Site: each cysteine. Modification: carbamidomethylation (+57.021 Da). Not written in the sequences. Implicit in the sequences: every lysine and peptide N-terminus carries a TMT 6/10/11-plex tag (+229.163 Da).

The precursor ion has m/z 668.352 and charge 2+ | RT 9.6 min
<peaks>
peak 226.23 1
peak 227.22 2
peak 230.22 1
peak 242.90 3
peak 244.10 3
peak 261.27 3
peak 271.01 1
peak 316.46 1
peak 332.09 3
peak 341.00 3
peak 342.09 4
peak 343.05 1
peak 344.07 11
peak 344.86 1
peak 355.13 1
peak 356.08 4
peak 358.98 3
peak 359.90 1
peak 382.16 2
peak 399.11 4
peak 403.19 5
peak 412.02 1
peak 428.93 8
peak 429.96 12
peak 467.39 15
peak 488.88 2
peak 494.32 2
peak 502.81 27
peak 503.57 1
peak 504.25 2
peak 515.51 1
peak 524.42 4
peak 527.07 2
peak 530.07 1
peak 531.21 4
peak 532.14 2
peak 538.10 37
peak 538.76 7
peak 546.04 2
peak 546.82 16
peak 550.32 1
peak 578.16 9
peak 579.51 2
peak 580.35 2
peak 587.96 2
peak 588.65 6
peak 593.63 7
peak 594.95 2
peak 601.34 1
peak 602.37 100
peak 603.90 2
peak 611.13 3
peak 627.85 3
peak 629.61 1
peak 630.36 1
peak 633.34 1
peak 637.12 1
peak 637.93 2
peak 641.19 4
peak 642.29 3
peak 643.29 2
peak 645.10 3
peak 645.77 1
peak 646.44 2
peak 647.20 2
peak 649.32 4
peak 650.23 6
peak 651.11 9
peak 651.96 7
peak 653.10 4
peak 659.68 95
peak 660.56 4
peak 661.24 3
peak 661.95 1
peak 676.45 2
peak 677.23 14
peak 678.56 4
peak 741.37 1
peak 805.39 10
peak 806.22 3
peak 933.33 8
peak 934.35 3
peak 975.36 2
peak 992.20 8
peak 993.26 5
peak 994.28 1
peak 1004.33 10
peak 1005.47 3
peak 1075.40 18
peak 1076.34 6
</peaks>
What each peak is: {"y3": 332.09, "y5": 531.21, "y9": 992.20, "b1": 344.07, "b3": 578.16, "b4": 677.23, "b5": 805.39, "b6": 933.33, "b6++": 467.39, "b7": 1004.33, "b7++": 502.81, "b8": 1075.40, "b8++": 538.10, "b9++": 602.37, "y2-H2O": 242.90, "y6-H2O": 641.19, "a4": 649.32, "precursor-H2O++": 659.68, "y5 isotope": 532.14, "b5 isotope": 806.22, "b6 isotope": 934.35, "y9 isotope": 993.26, "b7 isotope": 1005.47, "b8 isotope": 1076.34}
Match: NPHVQQAAQN, near certain, 99%
Modified residues: only the fixed ones; Share of listed intensity explained: 67%; Bonds covered: 8 of 9; Order not shown by the fragments: P2-H3

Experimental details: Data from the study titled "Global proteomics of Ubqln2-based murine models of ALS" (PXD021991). Species listed for the study: Homo sapiens and Mus musculus. Sample conditions: material: hippocampus; tmt channels: Ubqln2 knockout and wild type littermates mixed; method: TMT10-plex SPS-MS3, Orbitrap Fusion; fraction: 9. Proteins were subjected to digestion with trypsin. MS2 fragmentation method: CID. Fragment masses are of low resolution, good to about 0.5 m/z.